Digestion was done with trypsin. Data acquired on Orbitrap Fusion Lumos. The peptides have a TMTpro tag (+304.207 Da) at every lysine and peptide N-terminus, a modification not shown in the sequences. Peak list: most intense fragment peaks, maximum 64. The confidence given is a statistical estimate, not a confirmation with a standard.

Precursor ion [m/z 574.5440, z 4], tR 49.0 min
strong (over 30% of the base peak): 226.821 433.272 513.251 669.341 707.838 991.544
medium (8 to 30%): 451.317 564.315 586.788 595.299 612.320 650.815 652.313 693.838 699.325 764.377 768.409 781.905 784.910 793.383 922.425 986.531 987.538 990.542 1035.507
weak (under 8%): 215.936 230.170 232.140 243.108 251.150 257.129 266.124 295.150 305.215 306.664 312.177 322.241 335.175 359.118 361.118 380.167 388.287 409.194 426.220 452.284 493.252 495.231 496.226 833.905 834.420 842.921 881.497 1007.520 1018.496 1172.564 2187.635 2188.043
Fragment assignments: 312.177 (y2 +HR); 426.220 (y3 +N); 513.251 (y4 +S); 257.129 (y4 2+); 612.320 (y5 +V); 306.664 (y5 2+); 669.341 (y6 +G); 335.175 (y6 2+); 768.409 (y7 +V); 881.497 (y8 +L); 433.272 (b1 +Q); 564.315 (b2 +M); 793.383 (b4 +ND); 922.425 (b5 +E); 1035.507 (b6 +I); 1172.564 (b7 +H); 586.788 (b7 2+); 650.815 (b8 2+ +Q); 707.838 (b9 2+ +N); 764.377 (b10 2+ +L); 295.150 (y2-NH3); 409.194 (y3-NH3); 496.226 (y4-NH3); 595.299 (y5-NH3); 652.313 (y6-NH3); 699.325 (b9-NH3 2+); 833.905 (b12-NH3 2+); 1007.520 (a6); 243.108 (int(QN)); 251.150 (int(IH)); 266.124 (int(HQ)); 359.118 (int(NDE)); 361.118 (int(MND)); 380.167 (int(HQN)); 493.252 (int(IHQN)); 305.215 (cleaved tag)
Potential peptides:
1. QMNDEIHQNLVGVSNHR (prob. 99%)
Mods: only the fixed ones
Calculated monoisotopic mass: 2294.1511 Da
Precursor error: -1.8 ppm
Explained intensity: 72%
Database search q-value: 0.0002
Order taken from the database: N3-D4, H16-R17